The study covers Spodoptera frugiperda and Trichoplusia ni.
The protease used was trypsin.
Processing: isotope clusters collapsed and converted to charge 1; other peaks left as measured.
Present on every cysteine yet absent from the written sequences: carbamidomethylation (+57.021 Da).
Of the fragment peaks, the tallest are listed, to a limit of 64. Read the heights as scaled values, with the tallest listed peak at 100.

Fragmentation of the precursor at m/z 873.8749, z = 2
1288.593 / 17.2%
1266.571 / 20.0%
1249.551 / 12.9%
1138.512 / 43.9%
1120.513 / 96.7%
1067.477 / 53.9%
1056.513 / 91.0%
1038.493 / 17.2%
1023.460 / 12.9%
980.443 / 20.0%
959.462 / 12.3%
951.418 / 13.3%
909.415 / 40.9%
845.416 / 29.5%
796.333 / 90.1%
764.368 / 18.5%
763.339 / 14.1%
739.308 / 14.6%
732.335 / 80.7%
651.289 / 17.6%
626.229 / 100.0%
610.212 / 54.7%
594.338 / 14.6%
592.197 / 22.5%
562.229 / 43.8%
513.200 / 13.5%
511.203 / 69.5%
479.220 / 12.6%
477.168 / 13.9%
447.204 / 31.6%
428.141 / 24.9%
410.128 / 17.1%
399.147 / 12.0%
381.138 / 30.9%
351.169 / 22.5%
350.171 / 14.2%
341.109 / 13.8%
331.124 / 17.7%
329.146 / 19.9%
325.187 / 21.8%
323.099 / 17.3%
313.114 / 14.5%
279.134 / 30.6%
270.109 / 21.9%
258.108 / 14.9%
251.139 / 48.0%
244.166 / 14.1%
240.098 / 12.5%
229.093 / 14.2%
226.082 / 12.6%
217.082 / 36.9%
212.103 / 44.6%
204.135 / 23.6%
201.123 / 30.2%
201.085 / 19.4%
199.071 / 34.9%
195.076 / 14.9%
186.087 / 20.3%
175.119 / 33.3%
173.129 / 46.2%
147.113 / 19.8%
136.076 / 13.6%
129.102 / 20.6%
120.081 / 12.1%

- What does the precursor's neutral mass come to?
  First m/z − 1.00728, then × 2: 1745.735 Da.

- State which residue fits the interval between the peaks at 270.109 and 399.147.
  The separation is 129.038, consistent with glutamate (E) at residue mass 129.043.

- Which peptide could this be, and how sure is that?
    (-17.03)-QASENNPNLGIDCM(+15.99)GK - 0.99

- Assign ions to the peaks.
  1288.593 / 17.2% [?]
1266.571 / 20.0% [?]
1249.551 / 12.9% [?]
1138.512 / 43.9% [?]
1120.513 / 96.7% [y10]
1067.477 / 53.9% [?]
1056.513 / 91.0% [y10-CH4SO]
1038.493 / 17.2% [?]
1023.460 / 12.9% [y9]
980.443 / 20.0% [?]
959.462 / 12.3% [y9-CH4SO]
951.418 / 13.3% [b9]
909.415 / 40.9% [y8]
845.416 / 29.5% [y8-CH4SO]
796.333 / 90.1% [y7]
764.368 / 18.5% [?]
763.339 / 14.1% [?]
739.308 / 14.6% [y6]
732.335 / 80.7% [y7-CH4SO]
651.289 / 17.6% [?]
626.229 / 100.0% [y5]
610.212 / 54.7% [b6-NH3]
594.338 / 14.6% [?]
592.197 / 22.5% [?]
562.229 / 43.8% [y5-CH4SO]
513.200 / 13.5% [b5]
511.203 / 69.5% [y4]
479.220 / 12.6% [?]
477.168 / 13.9% [?]
447.204 / 31.6% [y4-CH4SO]
428.141 / 24.9% [?]
410.128 / 17.1% [?]
399.147 / 12.0% [b4]
381.138 / 30.9% [b4-H2O]
351.169 / 22.5% [y3]
350.171 / 14.2% [?]
341.109 / 13.8% [?]
331.124 / 17.7% [int SEN]
329.146 / 19.9% [?]
325.187 / 21.8% [int PNL]
323.099 / 17.3% [?]
313.114 / 14.5% [int SEN-H2O]
279.134 / 30.6% [?]
270.109 / 21.9% [b3]
258.108 / 14.9% [?]
251.139 / 48.0% [?]
244.166 / 14.1% [?]
240.098 / 12.5% [?]
229.093 / 14.2% [?]
226.082 / 12.6% [?]
217.082 / 36.9% [?]
212.103 / 44.6% [?]
204.135 / 23.6% [y2]
201.123 / 30.2% [?]
201.085 / 19.4% [?]
199.071 / 34.9% [?]
195.076 / 14.9% [?]
186.087 / 20.3% [?]
175.119 / 33.3% [?]
173.129 / 46.2% [?]
147.113 / 19.8% [y1]
136.076 / 13.6% [?]
129.102 / 20.6% [y1-H2O]
120.081 / 12.1% [?]

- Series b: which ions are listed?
  b3, b4, b5 and b9.

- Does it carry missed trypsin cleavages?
  Count: 0.